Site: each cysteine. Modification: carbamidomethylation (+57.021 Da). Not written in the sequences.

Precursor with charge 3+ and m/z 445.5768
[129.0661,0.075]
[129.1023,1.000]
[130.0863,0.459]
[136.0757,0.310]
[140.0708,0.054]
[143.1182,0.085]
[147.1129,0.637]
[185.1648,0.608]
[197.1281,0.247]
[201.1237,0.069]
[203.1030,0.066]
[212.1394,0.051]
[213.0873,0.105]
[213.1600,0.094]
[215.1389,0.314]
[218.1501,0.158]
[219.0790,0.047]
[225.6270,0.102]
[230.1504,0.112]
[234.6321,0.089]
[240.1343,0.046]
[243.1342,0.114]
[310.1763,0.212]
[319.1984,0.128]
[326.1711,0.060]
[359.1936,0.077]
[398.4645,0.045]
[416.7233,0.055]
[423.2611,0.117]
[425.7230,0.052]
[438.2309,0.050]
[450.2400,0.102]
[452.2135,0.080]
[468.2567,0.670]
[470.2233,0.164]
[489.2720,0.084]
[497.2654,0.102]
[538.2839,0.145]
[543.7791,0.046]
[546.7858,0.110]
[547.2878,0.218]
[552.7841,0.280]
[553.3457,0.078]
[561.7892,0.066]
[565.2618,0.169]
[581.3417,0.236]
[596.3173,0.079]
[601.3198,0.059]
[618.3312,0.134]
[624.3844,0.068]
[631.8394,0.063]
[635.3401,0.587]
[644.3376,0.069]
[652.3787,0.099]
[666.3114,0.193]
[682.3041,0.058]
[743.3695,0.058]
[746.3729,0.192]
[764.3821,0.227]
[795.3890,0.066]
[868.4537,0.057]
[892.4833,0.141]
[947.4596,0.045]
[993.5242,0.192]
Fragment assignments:
mz,ion
129.1023,y1-18
130.0863,y1-17
136.0757,imm. Y
147.1129,y1
185.1648,a2
212.1394,int(TK-18)
213.0873,int(PD)
213.1600,b2
215.1389,int(LE-28)
230.1504,int(TK)
243.1342,int(LE)
310.1763,y2
326.1711,int(PDL)
359.1936,int(ETK)
423.2611,y3
438.2309,y7-17^2
470.2233,int(KEPD)
497.2654,y8^2
538.2839,y4
552.7841,y9-18^2
561.7892,y9^2
618.3312,y10^2
635.3401,y5
746.3729,y6-18
764.3821,y6
892.4833,y7
993.5242,y8
Top hit: VLETKEPDLYK (0.99)
PTMs: none
Chemical formula: C61H99N13O20
Calculated monoisotopic mass: 1333.7129 Da
Share of listed intensity explained: 62%
Bonds covered: 10 of 10
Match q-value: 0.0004
Source protein: Bifunctional arginine demethylase and lysyl-hydroxylase PSR (LOC113501895, A0A7E5WFT0)
Location: 320-330

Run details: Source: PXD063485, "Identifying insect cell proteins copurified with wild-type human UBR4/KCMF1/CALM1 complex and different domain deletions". Derived from Trichoplusia ni. Sample conditions: strain: High Five cells; material: purified recombinant human UBR4/KCMF1/CALM1 complex with copurified insect proteins; extract: HisTrap affinity and size-exclusion purification. Proteins were proteolysed with trypsin. Recorded with HCD fragmentation (instrument: Orbitrap Exploris 480).